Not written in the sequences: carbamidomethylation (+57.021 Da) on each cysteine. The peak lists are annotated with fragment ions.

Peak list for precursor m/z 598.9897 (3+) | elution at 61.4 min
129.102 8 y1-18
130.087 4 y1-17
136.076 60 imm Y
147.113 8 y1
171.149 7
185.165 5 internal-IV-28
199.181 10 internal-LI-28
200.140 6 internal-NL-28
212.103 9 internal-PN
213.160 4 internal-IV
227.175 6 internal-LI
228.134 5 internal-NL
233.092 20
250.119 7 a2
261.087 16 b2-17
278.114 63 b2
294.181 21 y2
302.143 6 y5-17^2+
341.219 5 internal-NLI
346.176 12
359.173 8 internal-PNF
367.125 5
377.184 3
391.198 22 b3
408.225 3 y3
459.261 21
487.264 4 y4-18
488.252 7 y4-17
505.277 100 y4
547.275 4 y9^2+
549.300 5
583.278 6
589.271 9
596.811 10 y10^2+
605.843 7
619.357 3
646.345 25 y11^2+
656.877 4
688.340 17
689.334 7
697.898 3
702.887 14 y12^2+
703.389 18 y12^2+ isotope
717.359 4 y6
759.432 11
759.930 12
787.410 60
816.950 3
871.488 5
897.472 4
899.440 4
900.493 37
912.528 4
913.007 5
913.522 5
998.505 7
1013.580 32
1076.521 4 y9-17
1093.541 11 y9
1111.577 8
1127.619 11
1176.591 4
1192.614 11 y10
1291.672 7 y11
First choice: YNLIVVGRYPDPNFK, probability 0.99
Mods: none
Chemical formula: C85H127N21O22
Mass error: +0.5 ppm
Intensity explained: 59%
Source protein: DNA damage-binding protein 2 (DDB2, Q92466)
Position in protein: 348-362
Species: Homo sapiens
Observed mass: 1793.947 Da
Stretches of unproven order: Y1-N2, G7-Y9, P10-D11

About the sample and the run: Species of origin: Homo sapiens. Experimental condition: strain: U2OS; treatment: untreated; time: 0 h; extract: His10-SUMO-2 conjugate purification (denaturing). Cleavage enzyme: trypsin. Fragmentation type: HCD.